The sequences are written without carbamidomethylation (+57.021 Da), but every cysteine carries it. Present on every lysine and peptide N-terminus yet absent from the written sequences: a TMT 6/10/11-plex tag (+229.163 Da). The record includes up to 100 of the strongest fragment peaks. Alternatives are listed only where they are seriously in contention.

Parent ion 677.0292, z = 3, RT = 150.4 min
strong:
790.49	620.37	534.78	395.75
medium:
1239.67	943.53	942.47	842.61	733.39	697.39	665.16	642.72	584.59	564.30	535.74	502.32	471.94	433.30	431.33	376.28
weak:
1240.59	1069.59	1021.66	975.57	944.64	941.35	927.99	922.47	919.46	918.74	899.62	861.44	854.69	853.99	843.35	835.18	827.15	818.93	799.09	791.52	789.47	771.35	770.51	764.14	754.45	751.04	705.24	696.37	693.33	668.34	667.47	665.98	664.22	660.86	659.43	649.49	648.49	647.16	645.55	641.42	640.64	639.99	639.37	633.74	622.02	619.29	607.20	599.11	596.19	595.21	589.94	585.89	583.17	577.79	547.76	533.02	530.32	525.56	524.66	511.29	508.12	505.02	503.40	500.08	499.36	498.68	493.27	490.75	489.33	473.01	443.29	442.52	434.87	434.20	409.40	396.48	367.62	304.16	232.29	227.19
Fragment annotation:
m/z 376.28: y1
m/z 433.30: y2
m/z 564.30: y3
m/z 693.33: y4
m/z 790.49: y5
m/z 395.75: y5²⁺
m/z 861.44: y6
m/z 431.33: y6²⁺
m/z 508.12: b2
m/z 922.47: b6
m/z 1021.66: b7
m/z 511.29: b7²⁺
m/z 584.59: b8²⁺
m/z 1239.67: b9
m/z 620.37: b9²⁺
m/z 733.39: b11²⁺
m/z 799.09: b12²⁺
m/z 502.32: b7-H2O²⁺
m/z 434.20: y2 isotope
m/z 791.52: y5 isotope
m/z 1240.59: b9 isotope
Match: YDDLVSVFAPQ(+0.98)MGK
Certainty: high
Precursor mass error: +0.7 ppm
Intensity explained: 42%
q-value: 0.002
Source protein: Histidine ammonia-lyase (PAPYR_117, A0ABQ8UWS1)
Residues the ladder does not order: Y1-D2, D3-S6

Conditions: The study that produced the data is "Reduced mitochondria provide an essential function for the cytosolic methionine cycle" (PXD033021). Sample species: Paratrimastix pyriformis. Conditions of this sample: material: cells; tmt channels: differential centrifugation subcellular fractions (LOPIT). Proteolytic enzyme: trypsin. MS2 spectra: CID, acquired on Orbitrap Fusion. Fragment masses are of low resolution, good to about 0.5 m/z.